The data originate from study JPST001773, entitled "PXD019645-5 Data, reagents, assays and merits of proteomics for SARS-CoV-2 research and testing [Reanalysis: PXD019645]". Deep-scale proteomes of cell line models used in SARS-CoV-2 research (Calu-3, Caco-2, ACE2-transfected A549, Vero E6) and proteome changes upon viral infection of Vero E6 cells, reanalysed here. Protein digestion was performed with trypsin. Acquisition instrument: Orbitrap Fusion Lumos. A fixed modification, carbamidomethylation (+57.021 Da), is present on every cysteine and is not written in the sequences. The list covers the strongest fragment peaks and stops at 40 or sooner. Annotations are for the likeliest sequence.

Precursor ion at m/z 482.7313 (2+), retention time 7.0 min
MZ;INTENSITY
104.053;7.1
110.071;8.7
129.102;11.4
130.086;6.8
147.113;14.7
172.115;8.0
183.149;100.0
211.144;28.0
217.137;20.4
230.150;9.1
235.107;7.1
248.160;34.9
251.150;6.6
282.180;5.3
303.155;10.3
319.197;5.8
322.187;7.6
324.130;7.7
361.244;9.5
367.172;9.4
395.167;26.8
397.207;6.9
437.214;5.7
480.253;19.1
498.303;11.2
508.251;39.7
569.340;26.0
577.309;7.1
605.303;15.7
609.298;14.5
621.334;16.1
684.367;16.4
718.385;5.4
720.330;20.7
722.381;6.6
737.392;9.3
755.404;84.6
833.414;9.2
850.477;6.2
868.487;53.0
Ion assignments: 147.113 (y(1)+) | 720.330 (y(6)+) | 833.414 (y(7)+) | 129.102 (y(1)-H2O+) | 130.086 (y(1)-NH3+) | 217.137 (a(2)+) | 104.053 (imm. M)
Peptide: MLGNEWSK - 0.90
Calculated monoisotopic mass: 963.4484 Da | Error: -0.4 ppm | Order not shown by the fragments: G3-S7